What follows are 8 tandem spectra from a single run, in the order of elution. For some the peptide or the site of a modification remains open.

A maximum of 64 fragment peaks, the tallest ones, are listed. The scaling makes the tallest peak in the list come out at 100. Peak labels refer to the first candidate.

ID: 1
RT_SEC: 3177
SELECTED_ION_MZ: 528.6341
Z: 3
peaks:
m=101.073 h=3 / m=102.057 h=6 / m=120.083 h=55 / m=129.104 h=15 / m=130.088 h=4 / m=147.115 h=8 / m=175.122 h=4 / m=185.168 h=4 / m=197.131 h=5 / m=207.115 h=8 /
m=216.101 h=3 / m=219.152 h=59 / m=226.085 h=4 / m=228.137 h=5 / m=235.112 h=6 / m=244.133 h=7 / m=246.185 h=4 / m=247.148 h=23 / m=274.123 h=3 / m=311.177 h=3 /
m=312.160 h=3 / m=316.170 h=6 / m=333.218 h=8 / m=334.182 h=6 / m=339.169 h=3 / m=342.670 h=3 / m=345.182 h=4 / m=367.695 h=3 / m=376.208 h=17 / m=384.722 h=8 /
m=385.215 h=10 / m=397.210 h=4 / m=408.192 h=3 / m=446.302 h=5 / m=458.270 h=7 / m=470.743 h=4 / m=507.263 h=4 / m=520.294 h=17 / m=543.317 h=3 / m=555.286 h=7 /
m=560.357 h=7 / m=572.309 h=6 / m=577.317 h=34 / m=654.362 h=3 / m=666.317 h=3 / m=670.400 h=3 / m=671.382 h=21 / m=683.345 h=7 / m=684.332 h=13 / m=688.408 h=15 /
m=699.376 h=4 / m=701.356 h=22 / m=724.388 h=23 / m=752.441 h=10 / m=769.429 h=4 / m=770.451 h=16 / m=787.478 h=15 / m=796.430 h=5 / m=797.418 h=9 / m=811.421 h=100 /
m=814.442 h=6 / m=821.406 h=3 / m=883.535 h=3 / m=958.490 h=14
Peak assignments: 147.115 [y(1) +K], 246.185 [y(2) +V], 333.218 [y(3) +S], 446.302 [y(4) +L], 671.382 [y(6) +Q[Ammonia-loss]N], 770.451 [y(7) +V], 883.535 [y(8) +I], 244.133 [b(2) +KD], 345.182 [b(3) +T], 458.270 [b(4) +L], 572.309 [b(5) +N], 701.356 [b(6) +E], 814.442 [b(7) +I], 129.104 [y(1)-H2O], 130.088 [y(1)-NH3], 543.317 [y(5)-NH3], 752.441 [y(7)-H2O], 555.286 [b(5)-NH3], 683.345 [b(6)-H2O], 684.332 [b(6)-NH3], 342.670 [b(6)-NH3++], 796.430 [b(7)-H2O], 797.418 [b(7)-NH3], 339.169 [internal Q[Ammonia-loss]NL], 102.057 [immonium E]
Match: KDTLNEIVQ[Ammonia-loss]NLSVK
How sure: speculative
Runners-up: KDTLNEIVQN[Ammonia-loss]LSVK (speculative)

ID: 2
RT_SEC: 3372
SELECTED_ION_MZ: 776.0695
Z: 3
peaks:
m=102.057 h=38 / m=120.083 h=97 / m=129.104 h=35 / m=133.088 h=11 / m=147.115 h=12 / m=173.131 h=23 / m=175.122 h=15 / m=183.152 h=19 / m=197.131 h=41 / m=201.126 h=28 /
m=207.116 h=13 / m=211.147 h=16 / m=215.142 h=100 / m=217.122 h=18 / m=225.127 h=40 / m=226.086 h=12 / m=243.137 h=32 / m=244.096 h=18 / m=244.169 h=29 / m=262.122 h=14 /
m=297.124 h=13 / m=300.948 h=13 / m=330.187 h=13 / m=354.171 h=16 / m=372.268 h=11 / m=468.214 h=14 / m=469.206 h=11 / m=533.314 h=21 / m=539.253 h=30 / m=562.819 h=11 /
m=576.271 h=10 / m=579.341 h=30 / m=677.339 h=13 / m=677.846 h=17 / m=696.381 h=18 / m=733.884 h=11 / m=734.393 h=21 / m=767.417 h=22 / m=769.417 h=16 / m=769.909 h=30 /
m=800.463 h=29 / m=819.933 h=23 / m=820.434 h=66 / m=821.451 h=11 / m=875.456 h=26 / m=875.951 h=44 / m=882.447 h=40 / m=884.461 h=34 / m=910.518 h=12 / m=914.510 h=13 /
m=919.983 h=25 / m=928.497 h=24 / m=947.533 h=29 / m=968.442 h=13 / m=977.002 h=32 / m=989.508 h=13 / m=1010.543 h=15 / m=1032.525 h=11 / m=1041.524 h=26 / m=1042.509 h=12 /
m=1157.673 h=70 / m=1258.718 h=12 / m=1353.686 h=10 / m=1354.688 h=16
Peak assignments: 147.115 [y(1) +K], 244.169 [y(2) +P], 372.268 [y(3) +K], 800.463 [y(7)], 947.533 [y(8) +F], 1157.673 [y(10) +PL], 579.341 [y(10)++], 1258.718 [y(11) +T], 989.508 [y(17)++], 201.126 [b(2) +LS], 1041.524 [b(18)++], 129.104 [y(1)-H2O], 330.187 [b(3)-H2O], 1032.525 [b(18)-H2O++], 173.131 [a(2)], 102.057 [immonium E], 120.083 [immonium F]
Match: LSFNTEEM[Oxidation]VTPLFGELEKPK at M+1
How sure: fair
Runners-up: LSFN[Deamidated]TEEM[Oxidation]VTPLFGELEKPK (speculative)

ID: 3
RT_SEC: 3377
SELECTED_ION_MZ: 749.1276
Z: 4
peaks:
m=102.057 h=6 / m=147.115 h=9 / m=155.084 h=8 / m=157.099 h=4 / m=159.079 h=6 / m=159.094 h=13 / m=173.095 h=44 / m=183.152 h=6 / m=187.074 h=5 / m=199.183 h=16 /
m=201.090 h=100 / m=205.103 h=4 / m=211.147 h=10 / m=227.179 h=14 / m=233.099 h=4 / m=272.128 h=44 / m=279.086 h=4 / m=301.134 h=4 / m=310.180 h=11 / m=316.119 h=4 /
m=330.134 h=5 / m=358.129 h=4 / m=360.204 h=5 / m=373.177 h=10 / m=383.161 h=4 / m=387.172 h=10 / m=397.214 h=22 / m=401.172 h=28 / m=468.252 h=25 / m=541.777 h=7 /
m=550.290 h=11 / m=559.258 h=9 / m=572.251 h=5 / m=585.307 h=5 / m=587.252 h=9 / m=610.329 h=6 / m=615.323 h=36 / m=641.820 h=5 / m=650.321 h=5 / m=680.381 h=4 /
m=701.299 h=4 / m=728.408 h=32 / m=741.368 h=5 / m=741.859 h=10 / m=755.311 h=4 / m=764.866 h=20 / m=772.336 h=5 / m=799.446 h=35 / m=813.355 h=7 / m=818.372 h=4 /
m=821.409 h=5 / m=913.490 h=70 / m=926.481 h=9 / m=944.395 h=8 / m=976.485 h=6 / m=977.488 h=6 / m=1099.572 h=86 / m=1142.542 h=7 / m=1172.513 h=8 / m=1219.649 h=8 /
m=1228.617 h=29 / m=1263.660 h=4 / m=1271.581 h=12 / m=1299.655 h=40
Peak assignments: 360.204 [y(3) +GQR], 818.372 [y(7)], 764.866 [y(13)++], 821.409 [y(14)++ +L], 926.481 [y(16)++ +PL], 187.074 [b(2) +DA], 316.119 [b(3) +E], 585.307 [b(5) +IR], 1142.542 [b(11)], 572.251 [y(5)-H2O], 159.079 [a(2)], 102.057 [immonium E]
Match: DAEIRPGSMGQPLLPEFTHVIDDN[Deamidated]GQR
How sure: fair

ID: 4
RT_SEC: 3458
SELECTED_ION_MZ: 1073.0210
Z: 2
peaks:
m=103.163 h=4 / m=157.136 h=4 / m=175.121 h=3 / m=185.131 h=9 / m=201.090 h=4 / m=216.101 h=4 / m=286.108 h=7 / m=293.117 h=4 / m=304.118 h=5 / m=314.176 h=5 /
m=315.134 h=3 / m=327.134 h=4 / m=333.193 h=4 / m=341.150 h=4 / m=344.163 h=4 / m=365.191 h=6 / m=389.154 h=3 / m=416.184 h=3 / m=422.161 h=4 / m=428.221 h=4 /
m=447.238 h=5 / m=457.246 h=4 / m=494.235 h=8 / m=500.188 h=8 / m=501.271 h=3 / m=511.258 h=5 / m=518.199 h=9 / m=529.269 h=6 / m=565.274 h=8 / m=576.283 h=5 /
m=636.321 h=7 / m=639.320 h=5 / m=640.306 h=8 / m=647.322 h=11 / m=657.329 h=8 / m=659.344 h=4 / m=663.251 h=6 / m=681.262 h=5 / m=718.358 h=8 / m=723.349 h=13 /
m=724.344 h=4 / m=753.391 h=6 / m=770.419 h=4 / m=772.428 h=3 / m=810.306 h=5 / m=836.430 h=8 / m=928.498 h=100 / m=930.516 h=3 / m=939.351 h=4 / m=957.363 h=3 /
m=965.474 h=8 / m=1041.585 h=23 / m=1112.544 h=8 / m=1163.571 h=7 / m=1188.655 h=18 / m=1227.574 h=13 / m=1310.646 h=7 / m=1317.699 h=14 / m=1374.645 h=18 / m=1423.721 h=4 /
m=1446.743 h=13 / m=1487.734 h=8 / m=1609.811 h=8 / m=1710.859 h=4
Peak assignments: 365.191 [y(3) +M[Oxidation]AK], 494.235 [y(4) +E], 565.274 [y(5) +A], 723.349 [y(7) +SA], 836.430 [y(8) +L], 965.474 [y(9) +E], 1112.544 [y(10) +F], 1227.574 [y(11) +D], 1374.645 [y(12) +F], 1487.734 [y(13) +L], 185.131 [b(2) +IA], 314.176 [b(3) +E], 428.221 [b(4) +N], 529.269 [b(5) +T], 657.329 [b(6) +Q], 770.419 [b(7) +L], 659.344 [y(7)-CH4SO], 772.428 [y(8)-CH4SO], 1163.571 [y(11)-CH4SO], 1310.646 [y(12)-CH4SO], 511.258 [b(5)-H2O], 639.320 [b(6)-H2O], 640.306 [b(6)-NH3], 753.391 [b(7)-NH3], 157.136 [a(2)], 501.271 [a(5)], 315.134 [internal AEN], 344.163 [internal NTQ], 416.184 [internal AENT], 457.246 [internal NTQL]
Match: IAENTQLFDFELSAAEM[Oxidation]AK at M+1
How sure: good

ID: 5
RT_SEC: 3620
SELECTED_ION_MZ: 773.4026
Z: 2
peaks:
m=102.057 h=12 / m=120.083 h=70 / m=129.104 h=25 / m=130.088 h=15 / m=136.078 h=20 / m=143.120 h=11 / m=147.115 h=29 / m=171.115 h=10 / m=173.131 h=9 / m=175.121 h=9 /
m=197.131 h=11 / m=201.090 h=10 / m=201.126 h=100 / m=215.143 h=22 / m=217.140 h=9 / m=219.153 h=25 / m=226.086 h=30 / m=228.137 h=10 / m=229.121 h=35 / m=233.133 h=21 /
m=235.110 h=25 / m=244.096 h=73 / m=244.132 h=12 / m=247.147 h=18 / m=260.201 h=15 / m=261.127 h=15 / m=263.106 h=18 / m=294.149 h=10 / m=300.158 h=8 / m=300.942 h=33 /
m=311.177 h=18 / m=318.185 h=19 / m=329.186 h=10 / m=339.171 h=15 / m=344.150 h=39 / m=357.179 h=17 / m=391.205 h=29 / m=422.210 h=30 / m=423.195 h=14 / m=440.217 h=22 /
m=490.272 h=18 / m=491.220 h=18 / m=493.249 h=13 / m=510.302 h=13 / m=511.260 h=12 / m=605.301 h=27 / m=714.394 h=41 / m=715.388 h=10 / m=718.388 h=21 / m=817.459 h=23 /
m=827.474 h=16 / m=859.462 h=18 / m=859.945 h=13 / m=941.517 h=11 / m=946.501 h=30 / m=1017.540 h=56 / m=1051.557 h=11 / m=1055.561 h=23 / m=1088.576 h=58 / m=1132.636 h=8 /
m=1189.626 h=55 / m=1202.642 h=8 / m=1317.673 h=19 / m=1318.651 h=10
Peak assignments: 147.115 [y(1) +K], 244.132 [y(2) +N[Ammonia-loss]], 391.205 [y(3) +F], 490.272 [y(4) +V], 605.301 [y(5) +D], 718.388 [y(6) +I], 817.459 [y(7) +V], 946.501 [y(8) +E], 1017.540 [y(9) +A], 1088.576 [y(10) +A], 1189.626 [y(11) +T], 244.096 [b(2) +EN], 357.179 [b(3) +L], 129.104 [y(1)-H2O], 130.088 [y(1)-NH3], 226.086 [b(2)-H2O], 339.171 [b(3)-H2O], 440.217 [b(4)-H2O], 511.260 [b(5)-H2O], 102.057 [a(1)], 329.186 [a(3)], 197.131 [internal LT-H2O], 201.090 [internal AE], 201.126 [internal EV-CO], 215.143 [internal LT], 219.153 [internal VF-CO], 228.137 [internal NL], 229.121 [internal EV], 247.147 [internal VF], 300.158 [internal AEV], 120.083 [immonium F]
Match: ENLTAAEVIDVFN[Ammonia-loss]K
How sure: fair

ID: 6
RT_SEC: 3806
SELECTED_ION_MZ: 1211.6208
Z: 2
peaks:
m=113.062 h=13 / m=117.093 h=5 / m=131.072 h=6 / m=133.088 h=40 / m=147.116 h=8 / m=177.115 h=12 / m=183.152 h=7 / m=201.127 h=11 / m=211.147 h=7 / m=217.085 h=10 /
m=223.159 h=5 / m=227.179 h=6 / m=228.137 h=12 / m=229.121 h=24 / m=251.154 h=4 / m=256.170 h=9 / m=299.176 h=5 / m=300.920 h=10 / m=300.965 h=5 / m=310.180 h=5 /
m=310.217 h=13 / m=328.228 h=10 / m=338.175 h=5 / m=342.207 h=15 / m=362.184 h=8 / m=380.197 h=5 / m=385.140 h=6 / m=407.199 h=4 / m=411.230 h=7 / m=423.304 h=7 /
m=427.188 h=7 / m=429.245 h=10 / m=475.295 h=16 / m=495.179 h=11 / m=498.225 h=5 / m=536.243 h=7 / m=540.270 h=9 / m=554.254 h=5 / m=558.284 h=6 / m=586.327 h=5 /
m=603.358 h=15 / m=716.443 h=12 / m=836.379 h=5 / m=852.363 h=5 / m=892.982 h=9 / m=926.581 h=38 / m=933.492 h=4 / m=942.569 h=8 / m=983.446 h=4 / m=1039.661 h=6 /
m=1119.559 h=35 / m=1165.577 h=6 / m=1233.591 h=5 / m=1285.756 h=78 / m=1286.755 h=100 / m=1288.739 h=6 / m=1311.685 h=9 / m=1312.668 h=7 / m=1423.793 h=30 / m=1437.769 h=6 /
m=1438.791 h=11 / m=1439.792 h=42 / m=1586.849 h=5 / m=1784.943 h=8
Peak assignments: 147.116 [y(1) +K], 475.295 [y(5)], 603.358 [y(6) +Q], 716.443 [y(7) +I], 926.581 [y(9) +PI], 1039.661 [y(10) +I], 1439.792 [y(14)], 1586.849 [y(15) +F], 229.121 [b(2) +DL], 342.207 [b(3) +L], 429.245 [b(4) +S], 558.284 [b(5) +E], 836.379 [b(7) +YD], 983.446 [b(8) +F], 586.327 [y(6)-NH3], 411.230 [b(4)-H2O], 540.270 [b(5)-H2O], 201.127 [a(2)], 299.176 [internal IQG], 495.179 [internal SEYD]
Match: DLLSEYDFP[Oxidation]GDDIPIIQGSALK
How sure: fair

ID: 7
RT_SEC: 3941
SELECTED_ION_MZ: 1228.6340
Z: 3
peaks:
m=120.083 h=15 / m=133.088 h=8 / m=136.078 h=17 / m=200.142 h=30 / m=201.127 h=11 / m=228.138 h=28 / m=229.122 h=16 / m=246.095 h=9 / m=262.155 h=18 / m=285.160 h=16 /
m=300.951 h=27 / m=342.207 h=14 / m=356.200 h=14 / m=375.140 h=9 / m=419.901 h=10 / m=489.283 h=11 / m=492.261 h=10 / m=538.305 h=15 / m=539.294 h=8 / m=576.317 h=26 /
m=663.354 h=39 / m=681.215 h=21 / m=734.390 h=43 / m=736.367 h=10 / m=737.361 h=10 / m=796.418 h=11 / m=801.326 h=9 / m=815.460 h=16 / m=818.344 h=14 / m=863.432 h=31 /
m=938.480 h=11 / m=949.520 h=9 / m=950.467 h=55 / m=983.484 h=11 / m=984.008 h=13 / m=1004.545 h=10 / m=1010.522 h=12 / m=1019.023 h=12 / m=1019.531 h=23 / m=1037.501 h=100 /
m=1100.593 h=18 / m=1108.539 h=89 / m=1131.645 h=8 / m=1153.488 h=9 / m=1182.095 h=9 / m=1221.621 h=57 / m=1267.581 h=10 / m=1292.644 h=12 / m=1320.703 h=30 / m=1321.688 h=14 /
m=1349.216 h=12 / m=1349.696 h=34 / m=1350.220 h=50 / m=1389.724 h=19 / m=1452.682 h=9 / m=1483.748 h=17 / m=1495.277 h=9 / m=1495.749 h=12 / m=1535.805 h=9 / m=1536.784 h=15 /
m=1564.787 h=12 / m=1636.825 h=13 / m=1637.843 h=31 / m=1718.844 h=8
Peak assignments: 262.155 [y(2) +SR], 489.283 [y(4) +NL], 576.317 [y(5) +S], 663.354 [y(6) +S], 734.390 [y(7) +A], 863.432 [y(8) +E], 950.467 [y(9) +S], 1037.501 [y(10) +S], 1108.539 [y(11) +A], 1221.621 [y(12) +L], 1320.703 [y(13) +V], 1483.748 [y(14) +Y], 1292.644 [y(24)++], 1349.216 [y(25)++ +L], 228.138 [b(2) +NL], 285.160 [b(3) +G], 356.200 [b(4) +A], 1019.023 [b(20)++], 1182.095 [b(22)++ +YY], 538.305 [b(6)-H2O], 539.294 [b(6)-NH3], 1010.522 [b(20)-NH3++], 200.142 [a(2)], 201.127 [internal TV], 229.122 [internal EV], 136.078 [immonium Y], 1019.531 [b(20)++ isotope]
Match: NLGATVDEVSLPHIEYGVAAYYVLASSEASSNLSR at M+1
How sure: firm

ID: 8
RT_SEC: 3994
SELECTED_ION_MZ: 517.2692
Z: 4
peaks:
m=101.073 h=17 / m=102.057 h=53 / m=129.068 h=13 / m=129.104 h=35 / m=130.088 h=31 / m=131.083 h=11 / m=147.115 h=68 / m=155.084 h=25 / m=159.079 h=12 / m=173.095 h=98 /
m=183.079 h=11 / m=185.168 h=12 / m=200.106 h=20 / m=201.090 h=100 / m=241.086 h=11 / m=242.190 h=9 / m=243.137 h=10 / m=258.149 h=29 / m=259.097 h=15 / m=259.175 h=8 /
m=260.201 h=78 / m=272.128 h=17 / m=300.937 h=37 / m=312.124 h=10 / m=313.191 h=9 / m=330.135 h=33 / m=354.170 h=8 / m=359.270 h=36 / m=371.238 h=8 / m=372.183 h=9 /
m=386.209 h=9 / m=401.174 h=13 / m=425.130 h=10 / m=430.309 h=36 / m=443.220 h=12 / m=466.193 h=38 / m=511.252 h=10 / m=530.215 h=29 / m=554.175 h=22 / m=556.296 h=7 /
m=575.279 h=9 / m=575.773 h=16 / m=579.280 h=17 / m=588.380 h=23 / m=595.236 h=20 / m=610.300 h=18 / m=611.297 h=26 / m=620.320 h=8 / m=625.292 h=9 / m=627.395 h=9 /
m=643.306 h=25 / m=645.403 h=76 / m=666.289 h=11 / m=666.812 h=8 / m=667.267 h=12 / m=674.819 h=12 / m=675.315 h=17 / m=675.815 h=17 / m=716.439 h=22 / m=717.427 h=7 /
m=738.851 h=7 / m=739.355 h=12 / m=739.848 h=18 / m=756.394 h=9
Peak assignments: 147.115 [y(1) +K], 260.201 [y(2) +I], 359.270 [y(3) +V], 430.309 [y(4) +A], 259.175 [y(5)++ +S], 588.380 [y(6) +A], 645.403 [y(7) +G], 716.439 [y(8) +A], 556.296 [y(11)++ +LE[Cation:Al]E], 620.320 [y(12)++ +Q], 201.090 [b(2) +AE], 272.128 [b(3) +A], 401.174 [b(4) +E], 530.215 [b(5) +E], 643.306 [b(6) +I], 756.394 [b(7) +L], 129.104 [y(1)-H2O], 130.088 [y(1)-NH3], 242.190 [y(2)-H2O], 627.395 [y(7)-H2O], 183.079 [b(2)-H2O], 625.292 [b(6)-H2O], 173.095 [a(2)], 129.068 [internal AG], 131.083 [internal AS-CO], 159.079 [internal AS], 200.106 [internal AQ], 241.086 [internal EE-H2O], 243.137 [internal EI], 258.149 [internal SAV], 259.097 [internal EE], 312.124 [internal EAE-H2O], 313.191 [internal LAQ], 330.135 [internal EAE], 354.170 [internal EEI-H2O], 372.183 [internal EEI], 443.220 [internal AEEI], 466.193 [internal AQLE[Cation:Al]], 101.073 [immonium Q], 102.057 [immonium E]
Match: AEAEEILAQLEEAGASAVIK with an aluminium ion in place of three protons (+23.958 Da); the site is not settled
How sure: good

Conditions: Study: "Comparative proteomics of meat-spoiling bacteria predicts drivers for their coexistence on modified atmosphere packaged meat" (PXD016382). Experimental condition: material: bacterial cells; medium: meat simulation medium; time: exponential growth phase. Proteins were cut into peptides with trypsin. Peptides were fragmented with HCD and the spectra were recorded on Q Exactive HF-X.